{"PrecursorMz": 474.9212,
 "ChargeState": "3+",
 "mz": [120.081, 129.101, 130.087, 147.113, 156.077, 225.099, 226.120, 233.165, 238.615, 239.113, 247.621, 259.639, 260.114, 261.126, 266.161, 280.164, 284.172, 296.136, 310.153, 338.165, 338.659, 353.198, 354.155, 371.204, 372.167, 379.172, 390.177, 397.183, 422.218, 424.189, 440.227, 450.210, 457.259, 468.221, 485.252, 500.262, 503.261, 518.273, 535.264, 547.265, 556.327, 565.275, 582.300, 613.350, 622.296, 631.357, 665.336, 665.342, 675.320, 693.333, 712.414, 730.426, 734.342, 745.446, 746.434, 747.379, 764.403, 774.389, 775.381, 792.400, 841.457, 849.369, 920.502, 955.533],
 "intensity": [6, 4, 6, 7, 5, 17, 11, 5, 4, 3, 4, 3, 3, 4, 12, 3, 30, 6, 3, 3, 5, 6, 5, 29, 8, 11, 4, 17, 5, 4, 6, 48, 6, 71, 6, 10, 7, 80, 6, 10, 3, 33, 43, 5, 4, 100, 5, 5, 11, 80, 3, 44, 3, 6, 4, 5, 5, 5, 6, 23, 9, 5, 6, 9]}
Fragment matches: 147.113: y1+, 284.172: y2+, 371.204: y3+, 518.273: y4+, 259.639: y4++, 631.357: y5+, 730.426: y6+, 955.533: y8+, 296.136: b3+, 397.183: b4+, 468.221: b5+, 565.275: b6+, 693.333: b7+, 792.400: b8+, 129.101: y1-H2O+, 130.087: y1-NH3+, 266.161: y2-H2O+, 500.262: y4-H2O+, 613.350: y5-H2O+, 712.414: y6-H2O+, 841.457: y7-NH3+, 379.172: b4-H2O+, 450.210: b5-H2O+, 547.265: b6-H2O+, 675.320: b7-H2O+, 338.165: b7-H2O++, 338.659: b7-NH3++, 774.389: b8-H2O+, 775.381: b8-NH3+, 440.227: a5+, 665.336: a7+, 764.403: a8+, 225.099: int SH, 226.120: int PQ, 239.113: int HT, 310.153: int HTA, 354.155: int FSH-H2O, 372.167: int FSH, 485.252: int LFSH, 120.081: imm(F)
Rank 1: ASHTAPQVLFSHK (99%)
Modifications: none
Elemental formula: C64H99N19O18
Cleavages seen: 10 of 12
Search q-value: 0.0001
Neutral mass: 1421.742 Da

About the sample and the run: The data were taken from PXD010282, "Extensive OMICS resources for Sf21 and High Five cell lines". The study's record names Spodoptera frugiperda and Trichoplusia ni. Enzymatic digestion was performed using trypsin. The peak lists were processed by MaxQuant, which moves fragments of known charge to their 1+ m/z.